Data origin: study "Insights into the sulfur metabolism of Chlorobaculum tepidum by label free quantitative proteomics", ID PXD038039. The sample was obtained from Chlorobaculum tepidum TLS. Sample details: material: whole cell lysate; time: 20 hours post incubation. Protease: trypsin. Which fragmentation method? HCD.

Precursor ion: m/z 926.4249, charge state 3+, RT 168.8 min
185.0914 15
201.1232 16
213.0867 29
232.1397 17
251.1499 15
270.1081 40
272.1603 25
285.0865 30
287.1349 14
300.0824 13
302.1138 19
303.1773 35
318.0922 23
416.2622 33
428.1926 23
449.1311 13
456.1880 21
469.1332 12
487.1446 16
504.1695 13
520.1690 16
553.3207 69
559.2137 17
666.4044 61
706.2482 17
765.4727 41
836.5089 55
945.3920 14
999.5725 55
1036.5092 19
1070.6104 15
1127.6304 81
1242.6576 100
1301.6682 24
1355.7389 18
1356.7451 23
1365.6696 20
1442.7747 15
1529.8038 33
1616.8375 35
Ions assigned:
int(PD-CO): 185.0914
int(SI): 201.1232
int(PD): 213.0867
y2+: 232.1397
int(IH): 251.1499
int(PDG): 270.1081
int(DSD-H2O): 300.0824
b2+: 302.1138
y3+: 303.1773
int(DSD): 318.0922
y4+: 416.2622
int(DSDM): 449.1311
int(PDGW): 456.1880
b4+: 504.1695
y5+: 553.3207
y6+: 666.4044
b6+: 706.2482
y7+: 765.4727
y8+: 836.5089
y9+: 999.5725
y20++: 1036.5092
y10+: 1070.6104
y11+: 1127.6304
y12+: 1242.6576
y13+: 1355.7389
y13+ iso1: 1356.7451
y14+: 1442.7747
y15+: 1529.8038
y16+: 1616.8375
Interpretation: WDSDMAPDGWSSSIDGAYAVIHLAGR
Confidence: 99%
Next best: none
Modified residues: none; Molecular formula: C122H177N33O40S; Precursor error: -0.8 ppm; Matched intensity: 82%; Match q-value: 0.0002; Protein's organism: Chlorobaculum tepidum